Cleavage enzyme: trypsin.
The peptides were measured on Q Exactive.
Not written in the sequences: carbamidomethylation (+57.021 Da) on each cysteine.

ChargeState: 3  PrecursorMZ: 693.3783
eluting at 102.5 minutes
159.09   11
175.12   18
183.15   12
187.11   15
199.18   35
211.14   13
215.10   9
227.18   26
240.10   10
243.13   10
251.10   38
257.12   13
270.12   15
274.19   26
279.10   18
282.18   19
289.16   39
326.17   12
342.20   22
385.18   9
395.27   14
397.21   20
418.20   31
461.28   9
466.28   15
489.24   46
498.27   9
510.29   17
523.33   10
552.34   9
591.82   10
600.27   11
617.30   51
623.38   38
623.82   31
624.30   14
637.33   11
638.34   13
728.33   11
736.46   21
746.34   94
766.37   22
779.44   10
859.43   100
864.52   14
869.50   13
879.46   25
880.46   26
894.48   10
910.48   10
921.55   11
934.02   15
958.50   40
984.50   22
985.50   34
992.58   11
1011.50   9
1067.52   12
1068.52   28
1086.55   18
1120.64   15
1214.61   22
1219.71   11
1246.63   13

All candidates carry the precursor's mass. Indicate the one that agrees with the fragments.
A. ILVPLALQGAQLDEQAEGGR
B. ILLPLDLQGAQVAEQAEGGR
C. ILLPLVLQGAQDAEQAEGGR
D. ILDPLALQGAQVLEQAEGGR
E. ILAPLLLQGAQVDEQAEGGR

The answer is D.

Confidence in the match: high, 99%
What each peak is:
  175.12 y_1
  183.15 int. PL-CO
  199.18 a_2
  211.14 int. PL
  227.18 b_2
  243.13 int. LE
  257.12 int. QGA
  282.18 int. PLA
  289.16 y_3
  326.17 int. LDP
  342.20 b_3
  385.18 int. QGAQ
  395.27 int. PLAL
  397.21 int. DPLA
  418.20 y_4
  489.24 y_5
  523.33 int. PLALQ
  552.34 b_5
  600.27 y_6-NH3
  617.30 y_6
  623.38 b_6
  728.33 y_7-H2O
  736.46 b_7
  746.34 y_7
  859.43 y_8
  864.52 b_8
  921.55 b_9
  958.50 y_9
  992.58 b_10
  1086.55 y_10
  1120.64 b_11
  1214.61 y_12
  1219.71 b_12